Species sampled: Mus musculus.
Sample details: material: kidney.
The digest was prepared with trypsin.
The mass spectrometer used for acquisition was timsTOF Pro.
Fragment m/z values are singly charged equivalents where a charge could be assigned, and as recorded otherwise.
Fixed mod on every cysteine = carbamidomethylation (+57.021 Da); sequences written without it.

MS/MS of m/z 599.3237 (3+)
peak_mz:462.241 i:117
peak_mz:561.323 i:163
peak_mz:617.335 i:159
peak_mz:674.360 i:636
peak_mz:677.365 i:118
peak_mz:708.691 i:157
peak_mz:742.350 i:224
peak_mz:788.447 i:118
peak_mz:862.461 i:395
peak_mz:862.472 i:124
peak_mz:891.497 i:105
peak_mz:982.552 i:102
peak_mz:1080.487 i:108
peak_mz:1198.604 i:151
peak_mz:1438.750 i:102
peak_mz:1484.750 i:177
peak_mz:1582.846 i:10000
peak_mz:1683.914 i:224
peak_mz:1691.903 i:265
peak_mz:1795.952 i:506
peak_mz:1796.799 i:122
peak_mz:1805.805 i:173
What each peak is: 677.365 (y6), 891.497 (y7), 1582.846 (y13), 1795.952 (precursor)
Interpretation: NVPNLHVMK[hydroxyisobutyryl]AMQSLK
Estimated confidence: 30%
Lower-ranked matches: NVPNLHVMKAMQSLK[hydroxyisobutyryl], 5%; something else, 65%
These differ only in where the modification sits.
Measured neutral mass: 1794.949 Da